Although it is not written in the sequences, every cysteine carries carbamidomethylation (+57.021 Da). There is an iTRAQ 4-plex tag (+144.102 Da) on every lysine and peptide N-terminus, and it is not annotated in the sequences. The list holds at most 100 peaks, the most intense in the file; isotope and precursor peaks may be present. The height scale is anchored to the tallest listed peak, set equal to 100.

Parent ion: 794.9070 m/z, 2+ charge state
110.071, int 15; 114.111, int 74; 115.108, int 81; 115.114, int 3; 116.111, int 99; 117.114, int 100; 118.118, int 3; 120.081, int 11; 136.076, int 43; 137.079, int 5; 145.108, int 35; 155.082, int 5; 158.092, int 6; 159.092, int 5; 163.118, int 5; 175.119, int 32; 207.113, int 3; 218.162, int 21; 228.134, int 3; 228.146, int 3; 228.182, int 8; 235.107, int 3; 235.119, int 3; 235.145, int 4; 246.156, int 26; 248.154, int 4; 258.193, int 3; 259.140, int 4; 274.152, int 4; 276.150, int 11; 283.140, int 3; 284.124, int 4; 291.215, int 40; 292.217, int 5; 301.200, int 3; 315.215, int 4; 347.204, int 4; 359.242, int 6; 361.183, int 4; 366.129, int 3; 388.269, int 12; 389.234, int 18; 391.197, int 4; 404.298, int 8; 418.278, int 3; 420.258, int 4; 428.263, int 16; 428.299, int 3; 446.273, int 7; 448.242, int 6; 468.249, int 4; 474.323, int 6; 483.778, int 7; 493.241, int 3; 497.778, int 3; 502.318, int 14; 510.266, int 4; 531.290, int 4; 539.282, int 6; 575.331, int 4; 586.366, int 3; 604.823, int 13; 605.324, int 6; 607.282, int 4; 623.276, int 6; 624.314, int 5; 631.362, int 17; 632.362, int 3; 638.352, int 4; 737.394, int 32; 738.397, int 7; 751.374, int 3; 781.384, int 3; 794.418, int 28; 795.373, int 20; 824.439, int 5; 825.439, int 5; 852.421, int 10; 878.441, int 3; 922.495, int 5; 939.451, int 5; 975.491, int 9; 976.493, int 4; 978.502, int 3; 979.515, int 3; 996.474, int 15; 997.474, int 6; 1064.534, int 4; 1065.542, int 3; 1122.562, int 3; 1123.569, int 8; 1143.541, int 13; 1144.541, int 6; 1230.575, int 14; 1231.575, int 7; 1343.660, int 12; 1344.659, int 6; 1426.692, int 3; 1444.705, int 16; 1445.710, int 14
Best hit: TLSFGSDLNYATR
Assignment confidence: 0.99
Elemental formula: C67[13C]3H109N18[15N]O23 | Calculated monoisotopic mass: 1587.8015 Da | Error: -1.3 ppm | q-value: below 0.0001 | Stretches of unproven order: A11-T12
Ions assigned: [(117.114, "tag reporter"), (116.111, "tag reporter"), (115.108, "tag reporter"), (114.111, "tag reporter"), (136.076, "immonium Y"), (145.108, "tag ion"), (175.119, "y1"), (737.394, "b6"), (246.156, "b1"), (218.162, "a1"), (428.263, "b3-18"), (996.474, "y9"), (1230.575, "y11"), (1143.541, "y10"), (1343.660, "y12"), (120.081, "immonium F"), (852.421, "b7"), (446.273, "b3"), (1231.575, "y11+i"), (738.397, "b6+i"), (1344.659, "y12+i"), (359.242, "b2"), (997.474, "y9+i"), (1144.541, "y10+i"), (158.092, "y1-17"), (137.079, "immonium Y+i"), (624.314, "y5"), (939.451, "y8"), (391.197, "int(LNY)"), (510.266, "y4"), (347.204, "y3"), (607.282, "y5-17"), (575.331, "b4-18"), (259.140, "y2-17"), (228.134, "int(LN)"), (115.114, "tag reporter"), (118.118, "tag reporter+i"), (418.278, "a3"), (493.241, "y4-17"), (235.107, "int(SF)"), (207.113, "int(SF-28)")]

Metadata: Biological source: Mus musculus. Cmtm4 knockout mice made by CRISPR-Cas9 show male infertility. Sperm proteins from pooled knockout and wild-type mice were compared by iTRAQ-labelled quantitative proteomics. The proteins had been digested by trypsin. Data were collected on Q Exactive.